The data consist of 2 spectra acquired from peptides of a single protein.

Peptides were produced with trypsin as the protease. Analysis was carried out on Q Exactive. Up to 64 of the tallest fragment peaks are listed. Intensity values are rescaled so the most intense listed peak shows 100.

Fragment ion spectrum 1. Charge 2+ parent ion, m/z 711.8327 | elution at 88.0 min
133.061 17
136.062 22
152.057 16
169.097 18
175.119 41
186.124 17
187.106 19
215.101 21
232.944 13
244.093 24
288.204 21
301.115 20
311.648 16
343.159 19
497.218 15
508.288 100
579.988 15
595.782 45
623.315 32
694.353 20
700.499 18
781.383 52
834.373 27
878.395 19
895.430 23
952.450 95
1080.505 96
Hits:
1) VDQGAGNSADGYIR: 0.99
Labelled peaks: 175.119 (y1 +R), 288.204 (y2 +I), 508.288 (y4 +GY), 623.315 (y5 +D), 694.353 (y6 +A), 781.383 (y7 +S), 895.430 (y8 +N), 952.450 (y9 +G), 1080.505 (y11 +GA), 215.101 (b2 +VD), 343.159 (b3 +Q), 878.395 (y8-17), 595.782 (y12-18^2), 187.106 (a2), 244.093 (int(DQ)), 301.115 (int(DQG))

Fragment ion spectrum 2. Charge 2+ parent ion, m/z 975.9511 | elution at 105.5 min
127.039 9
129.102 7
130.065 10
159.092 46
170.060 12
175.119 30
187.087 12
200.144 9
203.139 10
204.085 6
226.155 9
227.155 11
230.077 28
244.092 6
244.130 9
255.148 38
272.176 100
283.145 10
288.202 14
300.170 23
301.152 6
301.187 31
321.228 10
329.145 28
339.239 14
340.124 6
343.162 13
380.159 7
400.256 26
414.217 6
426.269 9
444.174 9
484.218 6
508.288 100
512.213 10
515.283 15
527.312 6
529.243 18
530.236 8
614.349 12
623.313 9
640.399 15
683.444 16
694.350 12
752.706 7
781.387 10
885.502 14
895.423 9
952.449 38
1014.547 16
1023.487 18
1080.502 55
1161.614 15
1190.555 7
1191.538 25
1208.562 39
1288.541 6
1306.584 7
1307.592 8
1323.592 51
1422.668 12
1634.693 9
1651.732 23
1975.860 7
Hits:
1) WINDVDQGAGNSADGYIR: 0.99
Labelled peaks: 175.119 (y1 +R), 288.202 (y2 +I), 508.288 (y4 +GY), 623.313 (y5 +D), 694.350 (y6 +A), 781.387 (y7 +S), 895.423 (y8 +N), 952.449 (y9 +G), 1023.487 (y10 +A), 1080.502 (y11 +G), 1208.562 (y12 +Q), 1323.592 (y13 +D), 1422.668 (y14 +V), 1651.732 (y16 +ND), 300.170 (b2 +WI), 414.217 (b3 +N), 529.243 (b4 +D), 1190.555 (y12-18), 1191.538 (y12-17), 1306.584 (y13-17), 1634.693 (y16-17), 512.213 (b4-17), 272.176 (a2), 230.077 (int(ND)), 244.092 (int(DQ)), 329.145 (int(NDV)), 343.162 (int(IND)), 444.174 (int(NDVD)), 159.092 (immonium W), 1307.592 (y13-17 isotope)

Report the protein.
AA9 family lytic polysaccharide monooxygenase C (AA9C, Q4WBU0, Aspergillus fumigatus).

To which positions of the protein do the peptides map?
WINDVDQGAGNSADGYIR (27-44), VDQGAGNSADGYIR (31-44).

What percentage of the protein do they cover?
18 out of 349 residues (5%).